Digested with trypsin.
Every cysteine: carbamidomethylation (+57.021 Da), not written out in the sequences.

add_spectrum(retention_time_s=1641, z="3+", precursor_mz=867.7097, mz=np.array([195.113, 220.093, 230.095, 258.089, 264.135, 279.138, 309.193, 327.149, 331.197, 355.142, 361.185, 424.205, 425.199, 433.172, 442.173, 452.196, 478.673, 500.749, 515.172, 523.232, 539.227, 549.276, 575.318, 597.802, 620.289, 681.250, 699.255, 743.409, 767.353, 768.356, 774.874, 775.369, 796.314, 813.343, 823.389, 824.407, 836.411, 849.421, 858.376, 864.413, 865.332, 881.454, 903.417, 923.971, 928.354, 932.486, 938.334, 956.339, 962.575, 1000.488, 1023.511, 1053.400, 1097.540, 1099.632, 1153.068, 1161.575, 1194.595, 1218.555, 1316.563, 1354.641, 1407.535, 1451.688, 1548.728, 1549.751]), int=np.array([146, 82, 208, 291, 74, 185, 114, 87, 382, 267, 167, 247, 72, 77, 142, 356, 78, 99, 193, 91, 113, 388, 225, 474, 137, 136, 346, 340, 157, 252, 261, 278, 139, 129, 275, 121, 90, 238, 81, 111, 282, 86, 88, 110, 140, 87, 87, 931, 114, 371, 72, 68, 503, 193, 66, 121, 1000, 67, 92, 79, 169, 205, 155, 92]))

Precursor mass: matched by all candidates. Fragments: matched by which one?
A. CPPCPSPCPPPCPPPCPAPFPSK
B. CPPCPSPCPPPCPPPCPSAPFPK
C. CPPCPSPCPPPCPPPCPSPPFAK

A, namely CPPCPSPCPPPCPPPCPAPFPSK.

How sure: 0.98
Peak labels: 331.197 [y3], 575.318 [y5], 743.409 [y7], 1000.488 [y9], 500.749 [y9^2], 1097.540 [y10], 549.276 [y10^2], 1194.595 [y11], 597.802 [y11^2], 1354.641 [y12], 1451.688 [y13], 1548.728 [y14], 774.874 [y14^2], 823.389 [y15^2], 903.417 [y16^2], 258.089 [b2], 355.142 [b3], 515.172 [b4], 699.255 [b6], 796.314 [b7], 956.339 [b8], 1053.400 [b9], 1407.535 [b12], 681.250 [b6-H2O], 938.334 [b8-H2O], 230.095 [a2], 327.149 [a3], 195.113 [PP internal], 442.173 [PCPS internal], 452.196 [PPCP internal], 523.232 [PPCPA internal], 539.227 [PPCPS internal], 620.289 [PPPCPA internal], 775.369 [y14^2 13C]